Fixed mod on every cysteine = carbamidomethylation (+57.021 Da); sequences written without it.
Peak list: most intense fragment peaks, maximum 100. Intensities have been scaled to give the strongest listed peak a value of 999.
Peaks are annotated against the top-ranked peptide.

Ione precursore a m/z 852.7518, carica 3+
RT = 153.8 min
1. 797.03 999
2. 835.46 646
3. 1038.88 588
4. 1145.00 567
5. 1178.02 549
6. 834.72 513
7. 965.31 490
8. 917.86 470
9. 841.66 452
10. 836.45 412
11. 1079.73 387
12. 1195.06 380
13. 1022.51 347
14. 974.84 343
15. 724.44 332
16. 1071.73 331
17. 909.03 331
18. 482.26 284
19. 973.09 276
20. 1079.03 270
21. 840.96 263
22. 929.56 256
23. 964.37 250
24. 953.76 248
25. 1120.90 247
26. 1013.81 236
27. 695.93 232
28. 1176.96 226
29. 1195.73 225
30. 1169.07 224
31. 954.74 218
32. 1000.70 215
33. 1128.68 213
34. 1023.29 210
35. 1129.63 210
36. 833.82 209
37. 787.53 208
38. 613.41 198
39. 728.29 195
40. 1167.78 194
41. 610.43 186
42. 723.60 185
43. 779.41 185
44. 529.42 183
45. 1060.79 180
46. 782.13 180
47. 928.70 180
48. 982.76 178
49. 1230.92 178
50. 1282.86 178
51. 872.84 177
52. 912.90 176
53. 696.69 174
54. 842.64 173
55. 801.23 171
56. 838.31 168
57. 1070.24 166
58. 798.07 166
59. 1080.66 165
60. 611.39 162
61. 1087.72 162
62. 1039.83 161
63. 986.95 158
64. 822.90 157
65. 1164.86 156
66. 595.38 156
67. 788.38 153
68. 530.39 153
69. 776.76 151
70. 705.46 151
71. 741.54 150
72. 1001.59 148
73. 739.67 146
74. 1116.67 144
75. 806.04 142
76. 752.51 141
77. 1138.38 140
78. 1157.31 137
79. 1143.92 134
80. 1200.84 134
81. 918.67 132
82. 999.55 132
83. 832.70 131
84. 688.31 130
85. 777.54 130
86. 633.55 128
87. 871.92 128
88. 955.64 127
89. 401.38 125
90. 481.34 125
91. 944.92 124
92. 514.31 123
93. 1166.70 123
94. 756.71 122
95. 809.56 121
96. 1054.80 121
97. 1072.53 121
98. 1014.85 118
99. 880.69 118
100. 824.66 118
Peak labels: 481.34 is y(4) | 610.43 is y(5) +E | 964.37 is y(8) +IQL | 1079.73 is y(9) +D | 1166.70 is y(10) +S | 1195.06 is y(21)^2 | 514.31 is b(5) | 613.41 is b(6) +V | 741.54 is b(7) +Q | 1128.68 is b(11) | 695.93 is b(13)^2 +FD | 739.67 is b(14)^2 +S | 917.86 is b(17)^2 +DIQ | 1038.88 is b(19)^2 +LE | 797.03 is b(15)^2 or y(21)^3 | 1080.66 is y(9) iso1
Top hit: PATMLVQTASKFDSDIQLEYNGK
Certainty: 90%
Other possibilities: n/a
Modifications: none | Chemical formula: C112H178N28O38S | Precursor mass error: -9.5 ppm | Matched intensity: 21% | Backbone bonds with an ion: 11 of 22 | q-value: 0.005 | Measured neutral mass: 2555.234 Da | Residues the ladder does not order: P1-A2, T3-L5, T8-K11, F12-D13, I16-Q17, Y20-K23

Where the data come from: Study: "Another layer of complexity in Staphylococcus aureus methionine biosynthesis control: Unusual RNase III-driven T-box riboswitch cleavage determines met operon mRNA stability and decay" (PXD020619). Sampled organism(s): Staphylococcus aureus subsp. aureus str. Newman. Recorded for this sample: strain: Newman; material: cells; medium: chemically defined medium without methionine; treatment: methionine addition after methionine deprivation; dose: 10 mM methionine; time: 240 min after methionine addition; method: Orbitrap Elite, label-free. The enzyme used for digestion was trypsin. Fragmentation was done with CID. Expect fragment mass errors of up to 0.5 m/z.